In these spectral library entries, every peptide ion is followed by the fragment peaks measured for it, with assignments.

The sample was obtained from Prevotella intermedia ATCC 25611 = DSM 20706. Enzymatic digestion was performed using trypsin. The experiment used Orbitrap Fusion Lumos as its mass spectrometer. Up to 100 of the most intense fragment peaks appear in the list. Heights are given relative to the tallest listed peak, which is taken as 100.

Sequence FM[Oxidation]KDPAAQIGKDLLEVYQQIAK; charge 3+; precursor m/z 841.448
110.071	13	?
112.506	4	?
117.393	4	?
119.057	5	?
120.080	48	Imm-F
125.811	5	?
129.089	6	?
129.102	75	y(1)-18
130.944	5	?
136.076	29	Imm-Y
136.493	6	?
147.112	19	y(1)
152.202	6	?
169.097	17	?
174.098	6	?
186.124	10	?
201.123	10	y(2)-17
208.913	7	?
212.103	15	b(3)(2+)
214.086	100	?
218.150	17	y(2)
226.119	10	?
231.113	15	b(2)-64
242.150	9	?
244.129	8	?
276.139	8	?
283.145	8	?
284.123	9	int(DPA)
295.112	24	b(2)
331.235	15	y(3)
355.160	17	int(DPAA)
367.458	7	?
368.193	15	int(PAAQ)
420.190	14	int(YQQ)
423.205	11	b(3)
474.236	29	b(4)-64
507.292	8	?
515.024	7	?
538.234	31	b(4)
543.305	8	?
558.293	11	?
587.352	15	y(5)
705.396	20	?
743.409	12	?
750.416	37	y(6)
767.403	14	?
777.355	9	b(7)
792.424	9	y(21)(3+)
837.937	14	?
849.482	25	y(7)
880.486	10	?
905.425	10	b(8)
909.514	10	?
938.026	12	?
992.541	41	?
993.057	40	y(18)(2+)
993.556	76	y(18)(2+) M+1
1050.578	16	y(19)(2+)
1105.628	21	?
1114.617	15	y(20)(2+)
1115.120	23	y(20)(2+) M+1
1219.711	15	?
1333.736	31	?
1349.757	10	?
1518.850	25	?
1618.937	11	?
Assignment confidence: very high

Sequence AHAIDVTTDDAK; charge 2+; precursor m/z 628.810
90.699	5	?
93.684	4	?
97.752	5	?
98.403	5	?
99.103	4	?
101.817	5	?
102.054	5	?
106.038	5	?
109.960	5	?
110.071	25	Imm-H
110.844	6	?
115.907	5	?
124.735	6	?
125.227	6	?
125.240	7	?
129.102	50	y(1)-18
130.086	11	y(1)-17
134.119	7	?
136.075	30	?
136.965	9	?
140.032	6	?
147.113	31	y(1)
156.386	6	?
162.497	8	?
166.061	14	?
171.073	8	?
173.128	8	?
175.119	18	?
178.244	8	?
181.108	24	a(2)
192.077	19	?
207.984	10	?
209.103	100	b(2)
218.150	14	y(2)
279.842	8	?
280.141	52	b(3)
333.177	9	y(3)
393.226	11	b(4)
433.274	8	?
458.096	10	?
459.228	10	?
474.759	11	?
562.293	9	?
579.317	11	?
593.291	19	y(11)(2+)
598.162	9	?
598.282	12	?
611.288	12	?
650.304	9	y(6)
703.476	9	?
727.277	8	?
864.393	22	y(8)
977.478	27	y(9)
1048.516	47	y(10)
Assignment confidence: very high

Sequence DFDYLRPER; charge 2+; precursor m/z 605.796
86.096	8	Imm-L/I
88.039	2	a(1)
102.055	2	Imm-E
110.071	9	?
112.087	6	Imm-R-17
116.071	1	?
120.081	15	Imm-F
129.102	15	?
130.086	3	?
136.076	13	Imm-Y
145.097	4	?
147.113	6	?
155.081	2	?
157.108	1	y(1)-18
158.092	3	y(1)-17
159.092	2	?
159.113	2	?
173.092	4	?
175.087	3	?
175.119	39	y(1)
186.123	2	?
199.108	1	int(PE-28)
201.123	2	?
204.134	1	?
209.140	4	?
215.139	2	?
217.097	3	?
227.103	2	int(PE)
232.141	3	?
235.108	46	a(2)
237.135	4	?
239.114	2	?
245.092	2	b(2)-18
249.160	3	?
251.102	4	int(DY-28)
251.150	2	?
263.103	18	b(2)
274.119	1	?
279.097	3	int(DY)
306.145	1	?
332.208	2	?
335.703	2	y(5)(2+)
341.182	1	?
343.139	5	?
360.120	2	b(3)-18
371.134	2	?
377.145	2	?
378.129	26	b(3)
383.203	2	y(3)-18
384.188	6	y(3)-17
395.203	5	?
401.214	25	y(3)
408.724	3	y(6)-17(2+)
417.235	95	y(6)(2+)
466.235	4	y(7)-17(2+)
474.748	9	y(7)(2+)
476.260	1	?
497.282	2	?
510.231	3	b(8)-17(2+)
513.197	3	a(4)
515.293	2	?
539.273	2	y(8)-18(2+)
539.773	2	y(8)-17(2+)
540.288	16	y(4)-17
541.194	3	b(4)
548.282	100	y(8)(2+)
557.313	2	y(4)
566.285	1	?
575.287	6	?
583.799	1	?
584.784	1	?
596.330	1	?
596.790	6	precursor-18(2+)
597.283	14	precursor-17(2+)
610.369	2	?
628.375	2	?
639.268	2	?
653.373	21	y(5)-17
654.277	2	b(5)
659.351	2	?
670.398	2	y(5)
677.357	2	?
695.347	1	?
733.435	3	?
736.290	1	?
753.311	2	?
773.429	2	?
810.376	10	b(6)
816.434	17	y(6)-17
888.455	5	?
906.467	2	?
913.451	2	?
915.446	2	?
921.444	3	?
931.461	23	y(7)-17
948.492	2	y(7)
981.445	1	?
1008.477	7	a(8)
1036.470	15	b(8)
1054.480	9	?
Assignment confidence: very high